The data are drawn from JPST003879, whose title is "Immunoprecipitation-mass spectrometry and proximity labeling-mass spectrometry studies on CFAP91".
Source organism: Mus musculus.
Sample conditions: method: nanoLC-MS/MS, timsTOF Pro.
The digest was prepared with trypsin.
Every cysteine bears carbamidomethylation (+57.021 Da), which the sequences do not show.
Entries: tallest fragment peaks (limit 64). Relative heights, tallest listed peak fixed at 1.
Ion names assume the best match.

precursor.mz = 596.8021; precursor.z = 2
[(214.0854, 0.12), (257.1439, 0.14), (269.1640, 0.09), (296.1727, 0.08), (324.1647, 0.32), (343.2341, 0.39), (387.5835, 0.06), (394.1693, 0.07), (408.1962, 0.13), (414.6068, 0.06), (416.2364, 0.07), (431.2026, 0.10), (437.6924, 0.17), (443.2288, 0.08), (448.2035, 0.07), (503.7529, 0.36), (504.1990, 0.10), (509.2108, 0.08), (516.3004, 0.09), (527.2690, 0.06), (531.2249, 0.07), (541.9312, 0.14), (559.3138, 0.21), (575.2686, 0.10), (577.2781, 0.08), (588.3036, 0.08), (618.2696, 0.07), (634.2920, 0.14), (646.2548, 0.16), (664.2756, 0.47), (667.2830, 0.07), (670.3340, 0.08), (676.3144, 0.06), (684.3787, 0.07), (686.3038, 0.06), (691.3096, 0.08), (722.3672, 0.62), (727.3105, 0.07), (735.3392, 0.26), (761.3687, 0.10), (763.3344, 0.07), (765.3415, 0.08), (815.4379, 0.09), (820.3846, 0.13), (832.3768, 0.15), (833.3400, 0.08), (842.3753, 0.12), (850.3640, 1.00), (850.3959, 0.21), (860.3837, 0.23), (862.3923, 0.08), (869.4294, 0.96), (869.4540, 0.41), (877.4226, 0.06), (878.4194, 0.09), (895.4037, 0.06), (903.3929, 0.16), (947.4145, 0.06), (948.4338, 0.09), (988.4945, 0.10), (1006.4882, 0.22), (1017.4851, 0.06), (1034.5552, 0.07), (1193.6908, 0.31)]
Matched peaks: 343.23 -> y3, 559.31 -> y5, 722.37 -> y6, 869.43 -> y7, 1006.49 -> y8, 503.75 -> y8++, 324.16 -> b3, 634.29 -> b5, 735.34 -> b6, 850.36 -> b7, 947.41 -> b8, 988.49 -> y8-H2O, 296.17 -> a3
Sequences that fit:
  SVHFYTDPVK (confident)
PTMs: none; Chemical formula: C56H81N13O16; Bond coverage: 7 of 9; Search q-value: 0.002; Specificity: one end was not made by the enzyme